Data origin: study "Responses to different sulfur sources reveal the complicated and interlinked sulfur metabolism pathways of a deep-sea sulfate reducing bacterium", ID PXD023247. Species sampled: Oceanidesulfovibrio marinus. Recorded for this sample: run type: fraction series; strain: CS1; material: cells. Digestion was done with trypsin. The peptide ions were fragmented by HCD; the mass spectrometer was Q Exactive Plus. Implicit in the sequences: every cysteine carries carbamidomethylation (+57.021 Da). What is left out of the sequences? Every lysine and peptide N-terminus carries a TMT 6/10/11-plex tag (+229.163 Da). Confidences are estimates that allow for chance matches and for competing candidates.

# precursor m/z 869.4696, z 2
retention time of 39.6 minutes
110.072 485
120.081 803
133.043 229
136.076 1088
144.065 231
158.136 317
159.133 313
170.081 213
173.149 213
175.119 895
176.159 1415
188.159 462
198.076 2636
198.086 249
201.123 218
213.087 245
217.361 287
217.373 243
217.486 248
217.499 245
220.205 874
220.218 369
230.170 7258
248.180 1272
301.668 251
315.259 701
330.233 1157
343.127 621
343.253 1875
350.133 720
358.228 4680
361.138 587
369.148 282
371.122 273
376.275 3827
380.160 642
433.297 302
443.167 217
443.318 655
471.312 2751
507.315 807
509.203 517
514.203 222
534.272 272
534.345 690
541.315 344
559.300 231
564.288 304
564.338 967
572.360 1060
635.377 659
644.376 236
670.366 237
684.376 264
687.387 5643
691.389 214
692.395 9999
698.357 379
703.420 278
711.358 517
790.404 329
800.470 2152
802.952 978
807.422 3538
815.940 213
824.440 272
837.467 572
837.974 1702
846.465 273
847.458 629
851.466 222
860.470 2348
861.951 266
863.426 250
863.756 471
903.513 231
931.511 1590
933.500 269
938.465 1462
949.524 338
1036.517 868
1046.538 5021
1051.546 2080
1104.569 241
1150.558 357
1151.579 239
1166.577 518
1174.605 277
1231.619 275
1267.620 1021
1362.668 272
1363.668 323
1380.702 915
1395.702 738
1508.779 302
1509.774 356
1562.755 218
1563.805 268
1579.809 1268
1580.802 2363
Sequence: QITDLMDGAGMK
Confidence: almost certain, 99%
PTMs: only the fixed ones | Theoretical neutral mass: 1736.9207 Da | Precursor error: +2.3 ppm | Intensity explained: 59% | Backbone bonds with an ion: 11 of 11 | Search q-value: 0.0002 | Protein match: Iron-containing alcohol dehydrogenase (DQK91_21595, A0A6P1Z9T4) | Protein positions: 54-65 | Observed mass: 1736.925 Da | Stretches of unproven order: none
Assigned peaks:
692.395	y5
230.170	tag ion
687.387	b4
1046.538	b7
358.228	b1
376.275	y1
807.422	y6
471.312	b2
800.470	b5
1051.546	y8
931.511	b6
938.465	y7
330.233	a1
572.360	b3
1267.620	y10
564.338	y3
1380.702	y11
507.315	y2
635.377	y4
443.318	a2
1166.577	y9
1363.668	y11-NH3
1174.605	b9
1231.619	b10
1362.668	b11
670.366	b4-NH3
903.513	a6